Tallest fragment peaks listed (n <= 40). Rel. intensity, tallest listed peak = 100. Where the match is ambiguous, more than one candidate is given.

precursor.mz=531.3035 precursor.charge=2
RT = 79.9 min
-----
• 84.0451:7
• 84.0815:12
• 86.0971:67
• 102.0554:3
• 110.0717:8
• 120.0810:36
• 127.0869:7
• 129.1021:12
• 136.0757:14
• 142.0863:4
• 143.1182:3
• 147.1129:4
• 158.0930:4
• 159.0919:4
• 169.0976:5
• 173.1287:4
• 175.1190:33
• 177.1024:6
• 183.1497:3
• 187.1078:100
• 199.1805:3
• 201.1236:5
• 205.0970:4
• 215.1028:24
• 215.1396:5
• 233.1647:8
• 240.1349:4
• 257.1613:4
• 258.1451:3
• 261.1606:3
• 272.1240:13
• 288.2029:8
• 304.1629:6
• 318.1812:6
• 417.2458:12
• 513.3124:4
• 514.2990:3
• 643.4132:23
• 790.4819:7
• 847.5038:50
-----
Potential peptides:
* DVGFLLIER [0.99]
Mods: none
Elemental formula: C49H80N12O14
Calculated monoisotopic mass: 1060.5917 Da
Mass error: +0.7 ppm
Share of listed intensity explained: 78%
Bonds covered: 6 of 8
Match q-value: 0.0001
Protein's organism: Myxococcus xanthus
Observed mass: 1060.592 Da
Stretches of unproven order: D1-V2
Fragment ions:
-----
• 84.0451:7 E-H2O immonium
• 84.0815:12 unknown
• 86.0971:67 L/I immonium
• 102.0554:3 E immonium
• 110.0717:8 unknown
• 120.0810:36 F immonium
• 127.0869:7 unknown
• 129.1021:12 unknown
• 136.0757:14 unknown
• 142.0863:4 unknown
• 143.1182:3 unknown
• 147.1129:4 unknown
• 158.0930:4 y1-NH3
• 159.0919:4 unknown
• 169.0976:5 unknown
• 173.1287:4 unknown
• 175.1190:33 y1
• 177.1024:6 internal GF-CO
• 183.1497:3 unknown
• 187.1078:100 a2
• 199.1805:3 unknown
• 201.1236:5 unknown
• 205.0970:4 internal GF
• 215.1028:24 b2
• 215.1396:5 unknown
• 233.1647:8 internal FL-CO
• 240.1349:4 unknown
• 257.1613:4 unknown
• 258.1451:3 unknown
• 261.1606:3 internal FL
• 272.1240:13 b3
• 288.2029:8 unknown
• 304.1629:6 y2
• 318.1812:6 internal GFL
• 417.2458:12 y3
• 513.3124:4 unknown
• 514.2990:3 unknown
• 643.4132:23 y5
• 790.4819:7 y6
• 847.5038:50 y7
-----

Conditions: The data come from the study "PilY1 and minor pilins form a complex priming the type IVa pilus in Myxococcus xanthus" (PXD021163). Species of origin: Myxococcus xanthus DK 1622. Experimental condition: strain: DK1622 derivative. Protein digestion was performed with trypsin. Instrument = Q Exactive.